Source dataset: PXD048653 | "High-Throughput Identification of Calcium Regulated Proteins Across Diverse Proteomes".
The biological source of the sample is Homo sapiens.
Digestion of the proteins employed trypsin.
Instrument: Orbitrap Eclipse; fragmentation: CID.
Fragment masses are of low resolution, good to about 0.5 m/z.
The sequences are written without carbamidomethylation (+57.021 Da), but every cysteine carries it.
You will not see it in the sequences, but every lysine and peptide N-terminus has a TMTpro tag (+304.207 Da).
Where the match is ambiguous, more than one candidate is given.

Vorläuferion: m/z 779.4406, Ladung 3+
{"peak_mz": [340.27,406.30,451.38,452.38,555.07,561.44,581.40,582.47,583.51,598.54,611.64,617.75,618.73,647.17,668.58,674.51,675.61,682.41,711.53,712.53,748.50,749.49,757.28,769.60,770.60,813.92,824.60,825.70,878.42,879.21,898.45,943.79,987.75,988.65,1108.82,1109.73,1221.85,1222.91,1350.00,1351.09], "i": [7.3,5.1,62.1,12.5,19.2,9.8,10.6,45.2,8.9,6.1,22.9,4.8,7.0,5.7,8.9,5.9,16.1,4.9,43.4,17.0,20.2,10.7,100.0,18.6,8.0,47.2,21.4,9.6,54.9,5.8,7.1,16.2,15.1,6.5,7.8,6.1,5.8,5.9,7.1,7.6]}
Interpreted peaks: 451.38 y1 +K | 582.47 y2 +M | 711.53 y3 +E | 824.60 y4 +I | 987.75 y5 +Y | 668.58 b3 +SIY | 769.60 b4 +T | 1108.82 b7 +PLE | 555.07 b7++ | 1221.85 b8 +L | 611.64 b8++ | 1350.00 b9 +Q | 675.61 b9++ | 757.28 b10++ +Y | 813.92 b11++ +I | 878.42 b12++ +E | 943.79 b13++ +M | 452.38 y1 M+1 | 583.51 y2 M+1 | 712.53 y3 M+1 | 770.60 b4 M+1 | 825.70 y4 M+1 | 988.65 y5 M+1 | 1109.73 b7 M+1
Proposed sequence: SIYTPLELQYIEMK
How sure: almost certain, 99%
Runners-up: none in contention
Modifications: only the fixed ones; Elemental formula: C96[13C]14H176N18[15N]4O30S; Mass error: +0.2 ppm; Share of listed intensity explained: 82%; Backbone bonds with an ion: 9 of 13; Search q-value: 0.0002; Source protein: DNA mismatch repair protein Msh3 (MSH3, P20585); Residues: 227-240; Residues the ladder does not order: S1-Y3, P5-E7